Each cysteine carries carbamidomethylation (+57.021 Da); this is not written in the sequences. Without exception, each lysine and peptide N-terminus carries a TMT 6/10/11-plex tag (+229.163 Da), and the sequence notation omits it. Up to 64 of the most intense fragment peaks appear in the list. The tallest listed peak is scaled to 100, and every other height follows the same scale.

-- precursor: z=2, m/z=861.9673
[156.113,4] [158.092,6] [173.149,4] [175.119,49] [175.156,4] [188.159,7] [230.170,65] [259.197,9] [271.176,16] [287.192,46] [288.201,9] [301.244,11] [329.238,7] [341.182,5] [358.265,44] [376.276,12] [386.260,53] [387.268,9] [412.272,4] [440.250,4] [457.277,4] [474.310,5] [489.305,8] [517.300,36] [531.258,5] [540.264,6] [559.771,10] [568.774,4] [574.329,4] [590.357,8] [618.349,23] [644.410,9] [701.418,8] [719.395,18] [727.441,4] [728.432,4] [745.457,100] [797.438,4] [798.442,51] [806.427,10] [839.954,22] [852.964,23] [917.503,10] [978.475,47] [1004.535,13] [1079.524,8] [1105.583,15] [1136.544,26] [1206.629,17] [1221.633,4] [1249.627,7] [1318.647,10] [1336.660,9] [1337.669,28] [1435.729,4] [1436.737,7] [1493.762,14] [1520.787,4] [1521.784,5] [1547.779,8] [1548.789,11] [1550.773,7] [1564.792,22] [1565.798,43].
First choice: GVMTTSGDTGLSVIR (confidence 0.99)
Intensity explained: 72%
Bonds covered: 13 of 14
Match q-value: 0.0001
Source protein: Nuclear pore membrane glycoprotein 210 (Nup210, Q9QY81)
Position in protein: 501-515
Order not fixed by the main ion series: G7-D8
Ions assigned:
158.092  y1-17
175.119  y1
230.170  tag ion
259.197  a1
271.176  y2-17
287.192  b1
288.201  y2
358.265  a2
386.260  b2
387.268  y3
457.277  y4-17
489.305  a3
517.300  b3
590.357  a4
618.349  b4
644.410  y6
719.395  b5
727.441  y7-18
728.432  y7-17
745.457  y7
806.427  b6
852.964  precursor-18^2
917.503  y9
978.475  b8
1004.535  y10
1079.524  b9
1105.583  y11
1136.544  b10
1206.629  y12
1221.633  a11
1249.627  b11
1318.647  b12-18
1336.660  b12
1337.669  y13
1435.729  b13
1436.737  y14

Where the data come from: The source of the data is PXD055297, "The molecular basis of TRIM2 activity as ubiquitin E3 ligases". Species listed for the study: Homo sapiens and Mus musculus. Experimental condition: method: TMT isobaric labelling, high pH reversed-phase fractionation, nanoLC-MS/MS DDA; fraction: fraction 11. The protease here was trypsin. The spectra were recorded with HCD fragmentation.